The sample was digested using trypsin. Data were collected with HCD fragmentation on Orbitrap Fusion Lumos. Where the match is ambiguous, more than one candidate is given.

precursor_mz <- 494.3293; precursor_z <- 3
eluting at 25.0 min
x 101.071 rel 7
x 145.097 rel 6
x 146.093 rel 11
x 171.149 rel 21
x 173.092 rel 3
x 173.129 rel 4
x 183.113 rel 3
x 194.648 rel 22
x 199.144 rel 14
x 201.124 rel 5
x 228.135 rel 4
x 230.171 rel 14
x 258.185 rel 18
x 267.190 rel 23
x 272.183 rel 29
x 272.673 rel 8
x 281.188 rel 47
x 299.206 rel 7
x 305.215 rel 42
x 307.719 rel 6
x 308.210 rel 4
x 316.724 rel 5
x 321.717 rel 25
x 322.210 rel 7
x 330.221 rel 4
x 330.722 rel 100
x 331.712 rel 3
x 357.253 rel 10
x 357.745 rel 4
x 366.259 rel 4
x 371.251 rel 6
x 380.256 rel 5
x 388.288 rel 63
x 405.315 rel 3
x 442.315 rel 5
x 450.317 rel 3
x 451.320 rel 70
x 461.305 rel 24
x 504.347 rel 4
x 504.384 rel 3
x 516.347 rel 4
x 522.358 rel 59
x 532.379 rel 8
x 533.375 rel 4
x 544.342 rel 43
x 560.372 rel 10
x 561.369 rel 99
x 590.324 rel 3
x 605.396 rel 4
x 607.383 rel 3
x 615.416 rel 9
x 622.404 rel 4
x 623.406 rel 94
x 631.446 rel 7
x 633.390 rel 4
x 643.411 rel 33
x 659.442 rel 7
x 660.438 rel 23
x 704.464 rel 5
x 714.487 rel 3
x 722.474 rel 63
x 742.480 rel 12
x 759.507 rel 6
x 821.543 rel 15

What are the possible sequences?
QK[TMTpro]VVVTAK[TMTpro]
Confidence in the match: very strong
Other contenders: none found

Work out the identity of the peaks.
101.071 a1, 145.097 internal TA-CO, 171.149 internal VV-CO, 173.092 internal TA, 173.129 internal VT-CO, 183.113 internal VT-H2O, 199.144 internal VV, 201.124 internal VT, 272.183 b2-H2O²⁺, 272.673 b2-NH3²⁺, 281.188 b2²⁺, 305.215 intact tag, 321.717 b3-H2O²⁺, 322.210 b3-NH3²⁺, 330.722 b3²⁺, 371.251 b4-H2O²⁺, 380.256 b4²⁺, 451.320 y1, 504.347 y2-H2O, 504.384 internal K[TMTpro]V-CO, 522.358 y2, 532.379 internal K[TMTpro]V, 533.375 a2, 544.342 b2-NH3, 561.369 b2, 605.396 y3-H2O, 623.406 y3, 631.446 internal K[TMTpro]VV, 643.411 b3-NH3, 660.438 b3, 704.464 y4-H2O, 722.474 y4, 742.480 b4-NH3, 759.507 b4, 821.543 y5

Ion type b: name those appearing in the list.
b2, b3 and b4.

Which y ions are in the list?
y1, y2, y3, y4 and y5.

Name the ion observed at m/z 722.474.
Ion: y4. m/z: 722.474. Corresponds to the last 4 residues (VTAK), charge 1+.

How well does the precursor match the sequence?
Error in ppm: +1.8 (calculated m/z 494.3284).